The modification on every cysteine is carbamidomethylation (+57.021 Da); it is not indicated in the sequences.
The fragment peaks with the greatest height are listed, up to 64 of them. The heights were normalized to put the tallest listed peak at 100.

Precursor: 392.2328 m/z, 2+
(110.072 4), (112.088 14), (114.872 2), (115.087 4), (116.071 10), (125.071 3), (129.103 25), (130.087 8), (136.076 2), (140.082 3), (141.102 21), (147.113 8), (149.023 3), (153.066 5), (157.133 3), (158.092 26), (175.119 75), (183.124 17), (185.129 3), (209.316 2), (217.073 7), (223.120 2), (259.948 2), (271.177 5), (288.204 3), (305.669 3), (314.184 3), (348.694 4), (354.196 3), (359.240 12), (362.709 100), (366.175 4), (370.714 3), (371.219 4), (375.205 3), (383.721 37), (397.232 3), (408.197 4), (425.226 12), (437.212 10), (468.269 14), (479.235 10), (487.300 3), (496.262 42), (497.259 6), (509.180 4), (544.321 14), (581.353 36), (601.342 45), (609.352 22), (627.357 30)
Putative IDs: {"(+26)-RGGQALR": "85%"}
Monoisotopic mass: 782.4511 Da
Error: -0.1 ppm
Cleavages seen: 6 of 6
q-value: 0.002
Residues the ladder does not order: none
Ions assigned: 112.09 imm R-NH3 | 157.13 internal-AL-CO | 158.09 y1-NH3 | 175.12 y1 | 183.12 b1 | 185.13 internal-AL | 223.12 b2-NH3 | 271.18 y2-NH3 | 288.20 y2 | 359.24 y3 | 383.72 p-NH3^2 | 397.23 a4 | 408.20 b4-NH3 | 425.23 b4 | 468.27 a5 | 479.24 b5-NH3 | 487.30 y4 | 496.26 b5 | 544.32 y5 | 581.35 a6 | 601.34 y6 | 609.35 b6

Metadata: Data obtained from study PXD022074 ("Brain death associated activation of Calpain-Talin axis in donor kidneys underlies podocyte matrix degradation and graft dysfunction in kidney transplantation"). Source species: Homo sapiens. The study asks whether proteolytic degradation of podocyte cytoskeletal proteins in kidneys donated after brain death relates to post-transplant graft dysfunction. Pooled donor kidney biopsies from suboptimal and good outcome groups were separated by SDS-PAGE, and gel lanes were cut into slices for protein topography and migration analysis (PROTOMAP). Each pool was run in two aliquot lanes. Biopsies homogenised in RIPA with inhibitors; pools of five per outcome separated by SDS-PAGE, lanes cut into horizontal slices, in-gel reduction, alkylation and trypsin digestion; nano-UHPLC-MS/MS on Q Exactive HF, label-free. Recorded for this sample: run type: fraction series; material: kidney cortex biopsy, pooled; fraction: gel slice 18. Digestion: trypsin. The data come from Q Exactive HF.